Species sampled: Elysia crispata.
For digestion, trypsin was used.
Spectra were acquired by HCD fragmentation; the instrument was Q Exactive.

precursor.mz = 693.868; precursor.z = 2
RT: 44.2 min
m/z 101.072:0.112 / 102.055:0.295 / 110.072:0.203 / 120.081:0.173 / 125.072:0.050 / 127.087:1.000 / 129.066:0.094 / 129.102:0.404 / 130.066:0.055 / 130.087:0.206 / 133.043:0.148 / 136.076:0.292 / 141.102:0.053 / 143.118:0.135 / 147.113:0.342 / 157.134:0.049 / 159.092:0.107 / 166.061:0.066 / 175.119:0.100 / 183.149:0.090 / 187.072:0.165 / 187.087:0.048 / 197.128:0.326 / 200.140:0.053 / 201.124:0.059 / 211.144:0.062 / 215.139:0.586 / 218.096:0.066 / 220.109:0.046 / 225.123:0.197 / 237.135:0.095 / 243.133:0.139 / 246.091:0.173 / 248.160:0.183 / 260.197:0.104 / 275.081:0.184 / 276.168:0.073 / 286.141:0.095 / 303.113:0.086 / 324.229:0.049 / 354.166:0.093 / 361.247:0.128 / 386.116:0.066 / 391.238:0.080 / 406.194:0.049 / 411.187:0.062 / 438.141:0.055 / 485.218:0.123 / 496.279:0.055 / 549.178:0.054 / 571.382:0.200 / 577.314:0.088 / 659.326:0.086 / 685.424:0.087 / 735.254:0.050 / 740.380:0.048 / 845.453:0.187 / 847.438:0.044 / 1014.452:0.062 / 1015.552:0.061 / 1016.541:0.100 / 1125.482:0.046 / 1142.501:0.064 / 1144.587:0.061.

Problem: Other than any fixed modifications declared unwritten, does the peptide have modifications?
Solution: Yes. On the peptide: carbamidomethylation on C6.

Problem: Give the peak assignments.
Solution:
102.055	a1
129.102	y1-H2O
130.087	y1-NH3
133.043	Imm-C(cam)
147.113	y1
215.139	a2
225.123	b2-H2O
243.133	b2
248.160	y2
324.229	internal PII
354.166	b3-H2O
361.247	y3
411.187	b4-H2O
485.218	internal IC(+57.02)NP
571.382	y5
685.424	y6
845.453	y7
1015.552	y9

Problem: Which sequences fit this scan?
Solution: EIEGIC(+57.02)NPIITK
Assignment confidence: 99%